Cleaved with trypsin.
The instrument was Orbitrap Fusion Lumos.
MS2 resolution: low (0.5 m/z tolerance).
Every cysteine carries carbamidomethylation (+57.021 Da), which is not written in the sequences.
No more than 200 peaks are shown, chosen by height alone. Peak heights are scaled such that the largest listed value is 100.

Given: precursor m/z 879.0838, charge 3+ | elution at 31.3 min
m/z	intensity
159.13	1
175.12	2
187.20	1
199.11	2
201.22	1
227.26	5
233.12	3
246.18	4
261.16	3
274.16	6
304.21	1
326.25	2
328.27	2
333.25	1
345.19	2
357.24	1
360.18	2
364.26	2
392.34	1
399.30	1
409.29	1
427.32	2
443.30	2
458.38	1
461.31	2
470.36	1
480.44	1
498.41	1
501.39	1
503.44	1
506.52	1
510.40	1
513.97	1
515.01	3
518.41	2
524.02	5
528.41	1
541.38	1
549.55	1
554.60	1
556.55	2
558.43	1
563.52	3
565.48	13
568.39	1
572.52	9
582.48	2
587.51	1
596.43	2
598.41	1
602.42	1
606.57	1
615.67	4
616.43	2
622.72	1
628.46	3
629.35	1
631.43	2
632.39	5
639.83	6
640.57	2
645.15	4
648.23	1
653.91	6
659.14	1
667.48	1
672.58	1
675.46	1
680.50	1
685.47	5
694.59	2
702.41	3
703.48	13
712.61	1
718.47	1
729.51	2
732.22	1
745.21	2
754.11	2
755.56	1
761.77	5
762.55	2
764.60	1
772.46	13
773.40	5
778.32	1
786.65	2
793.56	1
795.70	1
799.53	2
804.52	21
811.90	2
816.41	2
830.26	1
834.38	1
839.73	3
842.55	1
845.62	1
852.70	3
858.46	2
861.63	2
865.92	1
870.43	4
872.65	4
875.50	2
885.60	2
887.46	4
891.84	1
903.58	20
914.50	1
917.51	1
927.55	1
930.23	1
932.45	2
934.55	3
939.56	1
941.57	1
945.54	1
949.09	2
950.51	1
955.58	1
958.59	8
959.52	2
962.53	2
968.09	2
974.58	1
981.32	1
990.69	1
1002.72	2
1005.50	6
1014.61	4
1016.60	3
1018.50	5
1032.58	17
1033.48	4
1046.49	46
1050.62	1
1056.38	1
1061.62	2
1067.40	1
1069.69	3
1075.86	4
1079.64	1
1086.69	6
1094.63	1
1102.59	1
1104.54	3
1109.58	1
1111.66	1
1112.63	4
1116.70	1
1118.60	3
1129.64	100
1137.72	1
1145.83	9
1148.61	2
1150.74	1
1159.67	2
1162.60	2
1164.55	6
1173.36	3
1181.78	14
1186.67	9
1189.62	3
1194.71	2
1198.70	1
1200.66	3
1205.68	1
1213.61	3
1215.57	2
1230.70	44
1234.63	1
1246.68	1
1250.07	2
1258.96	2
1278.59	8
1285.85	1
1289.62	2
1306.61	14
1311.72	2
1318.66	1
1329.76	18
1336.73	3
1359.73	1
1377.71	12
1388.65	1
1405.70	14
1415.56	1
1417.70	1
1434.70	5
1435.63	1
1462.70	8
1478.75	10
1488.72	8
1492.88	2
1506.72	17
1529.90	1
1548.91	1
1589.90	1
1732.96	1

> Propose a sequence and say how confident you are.
- SWAGSDRDGNPYVTPEVTANTLER - 99%

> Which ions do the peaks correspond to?
175.12	y1
246.18	a2
274.16	b2
565.48	y10(2+)
572.52	b11(2+)
632.39	y5
653.91	b12(2+)
685.47	y6-H2O
703.48	y6
754.11	b14(2+)
804.52	y7
852.70	y15(2+)
875.50	b8
903.58	y8
1014.61	y9-H2O
1016.60	y18(2+)
1018.50	a10
1032.58	y9
1033.48	y9+i
1046.49	b10
1112.63	y10-NH3
1129.64	y10
1145.83	y21(2+)
1181.78	y22(2+)
1230.70	y11
1278.59	a12
1289.62	b12-NH3
1306.61	b12
1329.76	y12
1377.71	a13
1405.70	b13
1478.75	a14
1488.72	b14-H2O
1506.72	b14